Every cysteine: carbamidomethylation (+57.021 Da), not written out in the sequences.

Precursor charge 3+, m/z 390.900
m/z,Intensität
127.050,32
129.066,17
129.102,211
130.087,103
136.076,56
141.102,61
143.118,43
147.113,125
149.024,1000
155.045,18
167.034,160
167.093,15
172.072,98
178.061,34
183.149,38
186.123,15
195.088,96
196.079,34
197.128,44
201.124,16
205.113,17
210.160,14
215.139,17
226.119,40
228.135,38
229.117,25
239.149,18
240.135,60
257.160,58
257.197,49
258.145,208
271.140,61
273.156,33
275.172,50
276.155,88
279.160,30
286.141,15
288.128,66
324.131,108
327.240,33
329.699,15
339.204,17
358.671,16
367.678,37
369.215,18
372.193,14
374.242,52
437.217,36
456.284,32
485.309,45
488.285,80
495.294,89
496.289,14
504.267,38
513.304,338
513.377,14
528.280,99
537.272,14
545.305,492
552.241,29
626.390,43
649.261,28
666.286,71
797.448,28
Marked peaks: 129.102 = y1-H2O, 130.087 = y1-NH3, 147.113 = y1, 210.160 = b2-H2O, 228.135 = int GLG, 257.160 = y2-H2O, 258.145 = y2-NH3, 271.140 = int GNV, 273.156 = y5++, 275.172 = y2, 286.141 = int VEG, 327.240 = b3, 329.699 = y6++, 374.242 = y3, 456.284 = b4, 485.309 = a5, 488.285 = y4, 495.294 = b5-H2O, 513.304 = b5, 528.280 = y5-NH3, 545.305 = y5, 626.390 = b6, 797.448 = b8
Likeliest peptide: KVVEGLGNVQK
Reliability: 0.99
Modified residues: none | Chemical formula: C51H91N15O16 | Explained intensity: 46% | Cleavages seen: 8 of 10 | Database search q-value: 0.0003 | Species: Dictyostelium discoideum | Order not shown by the fragments: K1-V3
Probably co-isolated: GHELDNLDEK, 3+, precursor 390.52. Ions: 195.088 = b2, 276.155 = y2, 324.131 = b3, 437.217 = b4, 504.267 = y4, 552.241 = b5, 666.286 = b6

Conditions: The sample under study is from Dictyostelium discoideum. Anti-FOS antibody bead immunoprecipitation from CHAPS lysate, elution with methylfucoside in urea, reduction, alkylation, LysC/trypsin digestion, C18 cleanup; nanoLC 75 min gradient, Q Exactive Plus, stepped HCD, top 20. Experimental condition: strain: AX3; genotype: wild type; treatment: immunoprecipitation with anti-O-Ser-fucose antibody; extract: anti-FOS immunoprecipitate. Proteins were cut into peptides with trypsin. The instrument was Q Exactive Plus, and the fragmentation method was HCD.